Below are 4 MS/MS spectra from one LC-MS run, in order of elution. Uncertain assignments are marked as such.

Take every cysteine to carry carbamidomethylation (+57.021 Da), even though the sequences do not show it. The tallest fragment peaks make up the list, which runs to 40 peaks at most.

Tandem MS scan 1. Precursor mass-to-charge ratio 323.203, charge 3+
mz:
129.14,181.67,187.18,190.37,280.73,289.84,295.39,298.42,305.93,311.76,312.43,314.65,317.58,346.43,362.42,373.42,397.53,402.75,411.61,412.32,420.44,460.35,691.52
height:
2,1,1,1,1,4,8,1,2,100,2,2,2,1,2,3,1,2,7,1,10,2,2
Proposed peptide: HIKSLIEK - about even / HLKSLIEK - about even
These differ only by I and L, which have the same mass.
Annotation, assuming the first: 295.39 -> y5^2, 317.58 -> precursor-18^3, 411.61 -> b7^2

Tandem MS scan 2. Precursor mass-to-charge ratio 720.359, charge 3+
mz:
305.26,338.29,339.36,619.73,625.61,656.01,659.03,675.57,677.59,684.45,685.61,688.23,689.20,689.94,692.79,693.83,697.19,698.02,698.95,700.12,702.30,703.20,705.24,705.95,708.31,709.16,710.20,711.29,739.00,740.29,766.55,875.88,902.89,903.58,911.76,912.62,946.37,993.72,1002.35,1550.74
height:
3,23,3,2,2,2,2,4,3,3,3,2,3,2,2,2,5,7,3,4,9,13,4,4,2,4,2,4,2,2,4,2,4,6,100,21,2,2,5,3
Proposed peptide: RIPLGNDNIQQEGDRDYR - highly likely
Annotation: 305.26 -> y4^2, 338.29 -> y2, 625.61 -> b11^2, 689.94 -> b12^2, 766.55 -> b7, 911.76 -> b16^2, 1002.35 -> y17^2, 1550.74 -> b14

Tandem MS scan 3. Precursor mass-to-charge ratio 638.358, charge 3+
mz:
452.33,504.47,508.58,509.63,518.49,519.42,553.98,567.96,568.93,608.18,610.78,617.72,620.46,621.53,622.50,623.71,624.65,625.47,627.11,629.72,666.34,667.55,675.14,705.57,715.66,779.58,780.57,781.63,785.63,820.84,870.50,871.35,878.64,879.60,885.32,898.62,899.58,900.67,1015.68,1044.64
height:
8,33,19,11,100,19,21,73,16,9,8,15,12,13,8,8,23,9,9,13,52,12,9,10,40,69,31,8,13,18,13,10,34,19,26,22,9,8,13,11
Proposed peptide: RQLLNCLHVITLYNR - almost certain
Annotation: 452.33 -> y3, 508.58 -> y8^2, 518.49 -> b8^2, 567.96 -> b9^2, 624.65 -> b10^2, 666.34 -> y5, 675.14 -> b11^2, 779.58 -> y6, 780.57 -> y6+i, 785.63 -> b6, 878.64 -> y7, 879.60 -> y7+i, 898.62 -> b7, 899.58 -> b7+i, 1015.68 -> y8

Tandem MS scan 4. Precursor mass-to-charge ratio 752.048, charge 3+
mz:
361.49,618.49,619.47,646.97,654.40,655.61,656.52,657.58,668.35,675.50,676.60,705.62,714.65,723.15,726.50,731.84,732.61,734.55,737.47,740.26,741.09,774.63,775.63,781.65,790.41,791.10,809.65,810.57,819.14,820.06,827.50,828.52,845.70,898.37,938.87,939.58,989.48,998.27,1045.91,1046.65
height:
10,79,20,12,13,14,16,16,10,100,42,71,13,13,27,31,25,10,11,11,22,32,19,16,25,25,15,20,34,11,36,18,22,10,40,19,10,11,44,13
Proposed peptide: EMTAKGSTGMEILLSTLENTK - highly likely
Annotation: 618.49 -> b6, 619.47 -> b6+i, 675.50 -> b13^2, 705.62 -> y6, 723.15 -> b14-18^2, 731.84 -> b14^2, 819.14 -> y15^2, 1045.91 -> b20-18^2

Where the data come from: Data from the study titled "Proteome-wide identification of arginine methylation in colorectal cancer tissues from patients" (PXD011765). Species: Homo sapiens. Recorded for this sample: material: colon tumour tissue, pooled from 10 patients; clinical group: colorectal cancer stage II and III. The proteins were cleaved with trypsin. Recorded with CID fragmentation (instrument: LTQ Orbitrap Velos). Expect fragment mass errors of up to 0.5 m/z.